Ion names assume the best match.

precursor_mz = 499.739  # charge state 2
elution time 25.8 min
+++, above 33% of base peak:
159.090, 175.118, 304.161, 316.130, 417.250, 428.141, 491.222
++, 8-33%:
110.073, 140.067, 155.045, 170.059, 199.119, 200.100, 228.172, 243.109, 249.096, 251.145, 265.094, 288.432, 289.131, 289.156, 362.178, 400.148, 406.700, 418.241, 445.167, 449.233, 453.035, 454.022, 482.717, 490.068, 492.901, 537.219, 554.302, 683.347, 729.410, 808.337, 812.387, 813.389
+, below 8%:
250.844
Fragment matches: 175.118: y1 +R | 304.161: y2 +E | 417.250: y3 +L | 554.302: y4 +H | 683.347: y5 +E | 812.387: y6 +E | 406.700: y6(2+) | 316.130: b2 +WE | 445.167: b3 +E | 491.222: p-NH3(2+) | 110.073: immonium H | 159.090: immonium W
Matches:
  WEEHLER (prob. 0.99)
Elemental formula: C44H63N13O14
Monoisotopic mass: 997.4617 Da
Intensity explained: 44%
Cleavages seen: 6 of 6
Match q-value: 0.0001

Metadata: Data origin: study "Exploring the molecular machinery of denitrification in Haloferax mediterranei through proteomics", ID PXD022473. Source organism: Haloferax mediterranei ATCC 33500. Sample details: strain: R-4 (ATCC 33500); material: membrane fraction (detergent micelles); genotype: wild type; treatment: anaerobic with 50 mM nitrate (denitrifying); time: 6 days anaerobic incubation; medium: 20% salt water with 0.5% yeast extract; extract: Triton X-100 solubilised membrane proteins; method: reversed-phase peptide LC, positive ESI QTOF, Auto MS/MS. The proteins had been digested by trypsin. Which fragmentation method? CID.